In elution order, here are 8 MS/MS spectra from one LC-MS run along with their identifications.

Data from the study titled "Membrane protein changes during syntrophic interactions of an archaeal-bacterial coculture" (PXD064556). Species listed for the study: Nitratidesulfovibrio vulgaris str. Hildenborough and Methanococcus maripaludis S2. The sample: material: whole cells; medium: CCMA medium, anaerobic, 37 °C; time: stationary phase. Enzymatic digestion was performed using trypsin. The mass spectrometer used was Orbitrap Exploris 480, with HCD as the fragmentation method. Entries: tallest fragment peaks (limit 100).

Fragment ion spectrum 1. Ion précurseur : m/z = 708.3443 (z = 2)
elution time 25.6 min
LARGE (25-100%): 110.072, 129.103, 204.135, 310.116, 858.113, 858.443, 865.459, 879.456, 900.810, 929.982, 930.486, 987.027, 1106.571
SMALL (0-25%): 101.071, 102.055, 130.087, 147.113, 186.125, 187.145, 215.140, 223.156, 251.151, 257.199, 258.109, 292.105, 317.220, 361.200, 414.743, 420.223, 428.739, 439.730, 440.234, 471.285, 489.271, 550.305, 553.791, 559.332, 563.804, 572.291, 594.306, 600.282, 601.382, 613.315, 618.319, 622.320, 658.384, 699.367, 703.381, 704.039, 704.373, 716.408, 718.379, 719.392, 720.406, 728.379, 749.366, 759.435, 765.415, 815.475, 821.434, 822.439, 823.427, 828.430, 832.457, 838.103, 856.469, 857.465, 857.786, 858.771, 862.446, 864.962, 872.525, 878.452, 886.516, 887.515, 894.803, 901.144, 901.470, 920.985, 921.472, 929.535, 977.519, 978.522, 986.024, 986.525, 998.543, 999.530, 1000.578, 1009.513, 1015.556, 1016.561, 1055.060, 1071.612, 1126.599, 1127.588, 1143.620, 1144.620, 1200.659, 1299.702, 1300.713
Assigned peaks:
102.055: imm(E)
110.072: imm(H)
292.105: b3-H2O
310.116: b3
489.271: y4
553.791: y9++
613.315: y10-H2O++
618.319: y5
622.320: y10++
749.366: y6
862.446: y7
1009.513: y8
1106.571: y9
Top candidate: DGHPFLMEVNTR, high, 99%
Calculated mass: 1414.6663 Da
Residues whose order the peaks leave open: D1-G2, V9-R12
Probable second peptide in the scan: HLQSQNIGVQEAVDNALRK (3+, m/z 707.38): y1 147.113, b2 251.151, b5 594.306, y5 601.382, y6 716.408, y7 815.475, b7 821.434, b8 878.452, y8 886.516, b9 977.519, y9 1015.556, y10 1143.620, y12 1299.702

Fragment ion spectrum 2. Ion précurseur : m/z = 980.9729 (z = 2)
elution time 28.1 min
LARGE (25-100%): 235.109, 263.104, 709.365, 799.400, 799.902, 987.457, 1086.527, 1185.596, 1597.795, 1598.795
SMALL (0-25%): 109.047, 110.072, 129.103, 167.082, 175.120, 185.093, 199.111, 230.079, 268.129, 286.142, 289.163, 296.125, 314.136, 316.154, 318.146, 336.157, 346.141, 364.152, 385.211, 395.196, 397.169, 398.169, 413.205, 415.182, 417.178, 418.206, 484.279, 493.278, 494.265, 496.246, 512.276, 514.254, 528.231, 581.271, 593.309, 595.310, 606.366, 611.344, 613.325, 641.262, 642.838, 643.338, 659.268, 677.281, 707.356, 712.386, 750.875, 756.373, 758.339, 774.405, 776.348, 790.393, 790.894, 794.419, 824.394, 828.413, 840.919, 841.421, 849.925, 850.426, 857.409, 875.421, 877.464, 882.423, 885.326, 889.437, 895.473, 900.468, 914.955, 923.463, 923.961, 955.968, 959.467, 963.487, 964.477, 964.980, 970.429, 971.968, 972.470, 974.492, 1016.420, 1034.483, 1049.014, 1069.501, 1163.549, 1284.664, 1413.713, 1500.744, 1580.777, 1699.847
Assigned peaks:
167.082: int(PS-H2O)
175.120: y1
185.093: int(PS)
235.109: a2
263.104: b2
268.129: int(TPS-H2O)
286.142: int(TPS)
289.163: y2
296.125: int(PSE-H2O)
314.136: int(PSE)
316.154: int(SEV)
336.157: a3
346.141: b3-H2O
364.152: b3
413.205: int(PSEV)
415.182: int(TPSE)
418.206: y3
512.276: int(PSEVV)
581.271: y4
611.344: int(PSEVVV)
642.838: y10++
643.338: y10++ isotope
659.268: b6-H2O
677.281: b6
707.356: y11++
709.365: y5
750.875: y12++
758.339: b7-H2O
776.348: b7
790.393: y13-H2O++
790.894: y13-NH3++
799.400: y13++
799.902: y13++ isotope
824.394: y6
840.919: y14-H2O++
841.421: y14-H2O++ isotope
849.925: y14++
850.426: y14++ isotope
857.409: b8-H2O
875.421: b8
923.463: y15++
923.961: y15++ isotope
970.429: y7-NH3
971.968: parent-H2O++
974.492: b9
987.457: y7
1069.501: y8-NH3
1086.527: y8
1185.596: y9
1284.664: y10
1413.713: y11
1500.744: y12
1580.777: y13-NH3
1597.795: y13
1598.795: y13 isotope
Top candidate: DFTPSEVVVYDKYENR, high, 99%
Calculated mass: 1959.9214 Da
Residues whose order the peaks leave open: none

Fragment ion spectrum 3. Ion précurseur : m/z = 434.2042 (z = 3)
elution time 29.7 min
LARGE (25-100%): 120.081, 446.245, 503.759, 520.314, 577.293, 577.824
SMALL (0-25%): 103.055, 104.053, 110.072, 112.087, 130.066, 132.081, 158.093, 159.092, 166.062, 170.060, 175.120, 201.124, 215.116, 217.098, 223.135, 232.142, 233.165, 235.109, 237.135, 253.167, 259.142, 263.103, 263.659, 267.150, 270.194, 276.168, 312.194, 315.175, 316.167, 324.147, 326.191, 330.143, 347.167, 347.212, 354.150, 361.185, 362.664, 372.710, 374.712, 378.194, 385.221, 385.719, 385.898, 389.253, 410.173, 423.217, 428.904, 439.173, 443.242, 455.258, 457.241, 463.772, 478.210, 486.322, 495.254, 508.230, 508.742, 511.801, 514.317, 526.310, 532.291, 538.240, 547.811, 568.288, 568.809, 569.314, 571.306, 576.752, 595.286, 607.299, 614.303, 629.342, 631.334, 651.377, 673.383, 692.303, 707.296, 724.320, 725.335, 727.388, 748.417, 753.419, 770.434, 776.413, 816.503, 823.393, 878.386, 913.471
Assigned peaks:
104.053: imm(M)
110.072: imm(H)
112.087: imm(R-NH3)
158.093: y1-NH3
159.092: imm(W)
175.120: y1
215.116: y2-NH3
232.142: y2
330.143: y3-NH3
347.167: y3
362.664: b5++
423.217: b3
478.210: y4
508.230: y8++
692.303: y6
724.320: b5
823.393: b6
878.386: y7
Top candidate: WVHWDVMDGR, fairly high, 90%
Calculated mass: 1299.5819 Da
Residues whose order the peaks leave open: W1-V2

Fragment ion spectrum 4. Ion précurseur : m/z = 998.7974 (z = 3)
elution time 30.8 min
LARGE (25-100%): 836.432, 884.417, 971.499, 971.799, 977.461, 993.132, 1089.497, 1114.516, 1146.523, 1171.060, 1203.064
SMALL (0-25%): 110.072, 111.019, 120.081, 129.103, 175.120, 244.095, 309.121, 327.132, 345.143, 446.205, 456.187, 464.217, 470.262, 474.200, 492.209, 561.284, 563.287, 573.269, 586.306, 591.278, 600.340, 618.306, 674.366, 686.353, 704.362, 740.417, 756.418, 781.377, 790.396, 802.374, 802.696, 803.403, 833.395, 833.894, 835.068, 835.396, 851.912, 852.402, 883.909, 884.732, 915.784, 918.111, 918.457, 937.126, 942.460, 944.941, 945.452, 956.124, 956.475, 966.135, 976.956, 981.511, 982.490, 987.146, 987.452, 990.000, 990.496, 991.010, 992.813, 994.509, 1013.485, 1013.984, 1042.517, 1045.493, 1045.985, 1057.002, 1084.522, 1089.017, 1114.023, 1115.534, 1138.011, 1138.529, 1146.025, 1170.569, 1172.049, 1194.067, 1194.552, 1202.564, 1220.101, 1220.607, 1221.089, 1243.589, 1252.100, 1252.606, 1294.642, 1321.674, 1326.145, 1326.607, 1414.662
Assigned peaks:
110.072: imm(H)
120.081: imm(F)
175.120: y1
244.095: b3
327.132: b4-H2O
345.143: b4
464.217: a5
474.200: b5-H2O
492.209: b5
561.284: y5
563.287: a6
573.269: b6-H2O
586.306: y10-CH4SO++
591.278: b6
618.306: y10++
674.366: y6
686.353: b7-H2O
704.362: b7
803.403: y7
833.395: y14++
833.894: y14++ isotope
851.912: y15-CH4SO++
883.909: y15++
976.956: y16++
992.813: parent-H2O+++
993.132: parent-NH3+++
1013.485: y17-CH4SO++
1013.984: y17-CH4SO++ isotope
1042.517: b10
1045.493: y17++
1057.002: y18-CH4SO++
1089.017: y18++
1114.023: y19-CH4SO++
1114.516: y19-CH4SO++ isotope
1146.025: y19++
1146.523: y19++ isotope
1170.569: y20-CH4SO++
1194.067: y20-NH3++
1202.564: y20++
1203.064: y20++ isotope
1220.101: y21-CH4SO++
1220.607: y21-CH4SO++ isotope
1243.589: y21-NH3++
1252.100: y21++
Top candidate: EGGTFVLNSHWTSVEDM[Oxidation]ERELPASMR, high, 99%
Calculated mass: 2993.3648 Da
Residues whose order the peaks leave open: E1-G3, S13-D16, M17-R19, P22-M25

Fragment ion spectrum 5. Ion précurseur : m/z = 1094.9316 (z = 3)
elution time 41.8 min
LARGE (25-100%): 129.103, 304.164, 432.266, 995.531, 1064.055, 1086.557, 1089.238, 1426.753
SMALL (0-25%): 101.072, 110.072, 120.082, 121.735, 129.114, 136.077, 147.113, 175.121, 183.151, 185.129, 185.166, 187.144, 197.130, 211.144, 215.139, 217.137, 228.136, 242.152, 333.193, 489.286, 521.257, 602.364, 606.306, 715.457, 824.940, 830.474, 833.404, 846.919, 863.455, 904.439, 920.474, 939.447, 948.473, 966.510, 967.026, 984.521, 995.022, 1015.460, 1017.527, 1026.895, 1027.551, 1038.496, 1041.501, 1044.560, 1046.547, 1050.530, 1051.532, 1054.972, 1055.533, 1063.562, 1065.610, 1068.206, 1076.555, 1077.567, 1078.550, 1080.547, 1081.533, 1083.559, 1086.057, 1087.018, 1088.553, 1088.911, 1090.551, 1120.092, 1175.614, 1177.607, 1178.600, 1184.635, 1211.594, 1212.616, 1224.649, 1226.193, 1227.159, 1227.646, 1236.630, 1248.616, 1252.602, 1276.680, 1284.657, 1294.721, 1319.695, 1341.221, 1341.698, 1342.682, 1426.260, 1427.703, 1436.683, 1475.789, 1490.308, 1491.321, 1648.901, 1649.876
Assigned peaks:
110.072: imm(H)
120.082: imm(F)
129.114: imm(R)
175.121: y1
304.164: y2
333.193: b3
432.266: b4
489.286: b5
521.257: y9++
602.364: b6
606.306: y11++
715.457: b7
824.940: y15++
830.474: b8
833.404: y7
904.439: y8
966.510: y18++
995.022: y19++
995.531: y19++ isotope
1026.895: y29+++
1027.551: b10-NH3
1041.501: y9
1044.560: b10
1063.562: y20++
1064.055: y20++ isotope
1088.911: parent-H2O+++
1089.238: parent-NH3+++
1120.092: y21++
1177.607: y22++
1211.594: y11
1227.159: y23++
1276.680: b12-H2O
1284.657: y24++
1294.721: b12
1341.221: y25++
1426.260: y27++
1426.753: y27++ isotope
1475.789: y28++
1490.308: b29++
Top candidate: GFKVGILDVDIHGPSVPNLLGLHATLEADER, high, 99%
Calculated mass: 3281.7408 Da
Residues whose order the peaks leave open: G1-F2, P14-V16, P17-L20, G21-L22, T25-D29

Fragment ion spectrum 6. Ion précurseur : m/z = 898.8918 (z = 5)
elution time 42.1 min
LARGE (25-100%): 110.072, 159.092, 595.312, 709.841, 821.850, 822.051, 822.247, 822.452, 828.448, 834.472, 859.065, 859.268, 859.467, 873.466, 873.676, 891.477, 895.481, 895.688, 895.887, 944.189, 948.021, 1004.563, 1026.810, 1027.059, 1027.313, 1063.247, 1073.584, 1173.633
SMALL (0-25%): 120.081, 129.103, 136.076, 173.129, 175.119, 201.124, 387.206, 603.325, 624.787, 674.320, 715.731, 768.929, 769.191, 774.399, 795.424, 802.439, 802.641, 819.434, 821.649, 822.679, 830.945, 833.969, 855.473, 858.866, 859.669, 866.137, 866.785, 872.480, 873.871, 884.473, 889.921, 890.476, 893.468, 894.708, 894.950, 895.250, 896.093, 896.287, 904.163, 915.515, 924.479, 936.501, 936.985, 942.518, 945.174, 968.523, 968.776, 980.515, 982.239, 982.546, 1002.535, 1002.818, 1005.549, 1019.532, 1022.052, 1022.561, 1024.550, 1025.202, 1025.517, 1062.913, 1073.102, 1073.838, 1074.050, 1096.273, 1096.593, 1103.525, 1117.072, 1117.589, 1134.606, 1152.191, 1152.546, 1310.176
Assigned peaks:
110.072: imm(H)
120.081: imm(F)
129.103: y1-H2O
159.092: imm(W)
173.129: a2
201.124: b2
387.206: b3
603.325: b10++
715.731: y18+++
774.399: b13++
821.649: y35^5
821.850: y35^5 isotope
822.051: y35^5 2nd isotope
822.247: y35^5 3rd isotope
828.448: b21+++
830.945: b14++
833.969: y14++
834.472: y14++ isotope
858.866: y36^5
859.065: y36^5 isotope
859.268: y36^5 2nd isotope
859.467: y36^5 3rd isotope
866.137: b22+++
872.480: y22+++
891.477: y15++
895.481: parent-NH3^5
895.688: parent-NH3^5 isotope
895.887: parent-NH3^5 2nd isotope
896.093: parent-NH3^5 3rd isotope
944.189: y24+++
948.021: y16++
1004.563: y17++
1062.913: y27+++
1063.247: y27+++ isotope
1073.102: y18++
1073.584: b9-NH3
1117.072: b19++
1173.633: b20++
Top candidate: SLWPHKDLLDVDQLSKDELLHLLDTAAQFHEINRRPVK, fairly high, 90%
Calculated mass: 4489.3870 Da
Residues whose order the peaks leave open: S1-L2, P4-D10, D12-Q13, S15-K16, D17-L19, T25-K38

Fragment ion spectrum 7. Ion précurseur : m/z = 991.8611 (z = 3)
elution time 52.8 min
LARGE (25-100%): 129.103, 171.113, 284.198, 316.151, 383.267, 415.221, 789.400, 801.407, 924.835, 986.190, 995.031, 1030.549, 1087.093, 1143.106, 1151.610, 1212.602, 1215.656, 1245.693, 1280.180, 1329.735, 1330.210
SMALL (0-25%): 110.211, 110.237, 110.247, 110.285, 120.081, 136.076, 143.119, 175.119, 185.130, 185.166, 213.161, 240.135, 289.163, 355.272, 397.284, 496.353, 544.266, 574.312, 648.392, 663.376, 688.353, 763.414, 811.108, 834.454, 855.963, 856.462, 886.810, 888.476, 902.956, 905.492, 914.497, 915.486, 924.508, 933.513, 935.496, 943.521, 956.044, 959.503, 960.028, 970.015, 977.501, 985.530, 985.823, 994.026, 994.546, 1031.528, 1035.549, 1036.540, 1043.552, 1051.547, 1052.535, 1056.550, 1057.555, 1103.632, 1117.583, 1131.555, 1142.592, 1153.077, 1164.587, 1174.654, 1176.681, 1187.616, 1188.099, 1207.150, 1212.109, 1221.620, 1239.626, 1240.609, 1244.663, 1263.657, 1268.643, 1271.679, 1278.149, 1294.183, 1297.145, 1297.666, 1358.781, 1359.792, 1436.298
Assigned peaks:
120.081: imm(F)
175.119: y1
185.130: int(IA)
185.166: int(IV-CO)
213.161: int(IV)
289.163: y3
316.151: b3
415.221: b4
544.266: b5
574.312: y5
663.376: b12++
688.353: y6
789.400: y7
801.407: b7
855.963: b15++
856.462: b15++ isotope
886.810: y23+++
888.476: y8
902.956: y15++
905.492: b16++
914.497: b8
924.508: y24+++
924.835: y24+++ isotope
959.503: y16++
970.015: b17++
985.530: b9
986.190: parent-NH3+++
995.031: y17++
1030.549: y18++
1035.549: y9
1043.552: b18++
1056.550: b10
1057.555: b10 isotope
1087.093: y19++
1142.592: y20-H2O++
1143.106: y20-NH3++
1151.610: y20++
1164.587: y10
1207.150: y21-NH3++
1215.656: y21++
1263.657: y11
1271.679: y22-NH3++
1280.180: y22++
1329.735: y23++
Top candidate: SDIVEKEIAALRQQEVEFVTNWVGGR, high, 99%
Calculated mass: 2972.5356 Da
Residues whose order the peaks leave open: S1-D2, Q13-E15, W22-V23

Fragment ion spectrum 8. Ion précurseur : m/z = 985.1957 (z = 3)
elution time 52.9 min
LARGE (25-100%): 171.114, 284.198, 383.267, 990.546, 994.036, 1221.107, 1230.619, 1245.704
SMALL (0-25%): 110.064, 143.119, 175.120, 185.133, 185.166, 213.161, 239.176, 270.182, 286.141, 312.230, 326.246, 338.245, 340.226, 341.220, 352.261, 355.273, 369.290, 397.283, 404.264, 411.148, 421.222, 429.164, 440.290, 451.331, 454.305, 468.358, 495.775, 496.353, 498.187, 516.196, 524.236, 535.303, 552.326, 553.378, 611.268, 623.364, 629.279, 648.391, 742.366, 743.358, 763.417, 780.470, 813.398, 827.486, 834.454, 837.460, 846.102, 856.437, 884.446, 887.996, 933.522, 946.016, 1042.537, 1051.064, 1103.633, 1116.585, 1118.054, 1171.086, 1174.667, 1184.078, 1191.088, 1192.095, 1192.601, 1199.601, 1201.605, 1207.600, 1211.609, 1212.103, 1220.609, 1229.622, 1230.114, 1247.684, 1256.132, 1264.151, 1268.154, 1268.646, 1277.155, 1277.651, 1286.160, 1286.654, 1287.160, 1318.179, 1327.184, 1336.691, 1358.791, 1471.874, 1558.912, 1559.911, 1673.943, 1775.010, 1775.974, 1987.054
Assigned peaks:
143.119: a2
171.114: b2
175.120: y1
185.166: int(VL-CO)
213.161: int(VL)
270.182: int(VLG)
284.198: b3
286.141: int(VAD)
312.230: int(VLV)
326.246: int(LVL)
341.220: int(AIGV)
355.273: a4
383.267: b4
404.264: y3
429.164: int(PDTD)
468.358: a5
495.775: y9++
496.353: b5
516.196: int(PDTDS)
535.303: y4
553.378: b6
623.364: y12++
629.279: int(PDTDSI)
648.391: y5
763.417: y6
834.454: y7
887.996: y17++
933.522: y8
990.546: y9
994.036: y19++
1042.537: y20-NH3++
1051.064: y20++
1103.633: y10
1174.667: y11
1192.095: y22-H2O++
1192.601: y22-NH3++
1220.609: y23-H2O++
1221.107: y23-NH3++
1229.622: y23++
1230.114: y23++ isotope
1230.619: y23++ 2nd isotope
1245.704: y12
1277.155: y24-H2O++
1277.651: y24-NH3++
1286.160: y24++
1327.184: y25-NH3++
1358.791: y13
1471.874: y14
1558.912: y15
1559.911: y15 isotope
1673.943: y16
1987.054: y19
Top candidate: AVLVLGH[Oxidation]M[Oxidation]NPDTDSIIAAIGVADLMTKR, fairly high, 95%
Calculated mass: 2952.5413 Da
Residues whose order the peaks leave open: A1-V2, H7-M8, P10-D11, T26-K27